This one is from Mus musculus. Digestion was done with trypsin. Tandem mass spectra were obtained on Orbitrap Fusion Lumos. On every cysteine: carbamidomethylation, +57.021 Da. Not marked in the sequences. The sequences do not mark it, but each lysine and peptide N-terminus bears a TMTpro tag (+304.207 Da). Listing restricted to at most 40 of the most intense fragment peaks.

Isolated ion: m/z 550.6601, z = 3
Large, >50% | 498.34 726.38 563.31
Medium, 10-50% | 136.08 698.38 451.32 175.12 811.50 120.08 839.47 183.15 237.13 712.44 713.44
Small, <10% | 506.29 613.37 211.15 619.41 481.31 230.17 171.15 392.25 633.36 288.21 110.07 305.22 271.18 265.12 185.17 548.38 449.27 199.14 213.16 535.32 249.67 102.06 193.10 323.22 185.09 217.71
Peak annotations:
ion	m/z
y1 +R	175.12
y2 +L	288.21
y4 +PI	498.34
y4^2	249.67
y5 +D	613.37
y6 +V	712.44
y7 +V	811.50
b1 +S	392.25
b2 +G	449.27
b3 +G	506.29
b4 +G	563.31
b5 +Y	726.38
b6 +I	839.47
y2-17	271.18
y4-17	481.31
y9-18^2	535.32
a5	698.38
VV-28 internal	171.15
PI-28 internal	183.15
IV-28 internal	185.17
VV internal	199.14
PI internal	211.15
IV internal	213.16
imm(Y)	136.08
tag ion	305.22
Proposed sequence: SGGGYIVVDPILR (0.99)
Formula: C69[13C]7H125N17[15N]2O21; Share of listed intensity explained: 81%; Backbone bonds with an ion: 11 of 12; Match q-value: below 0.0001; Residues whose order the peaks leave open: P10-I11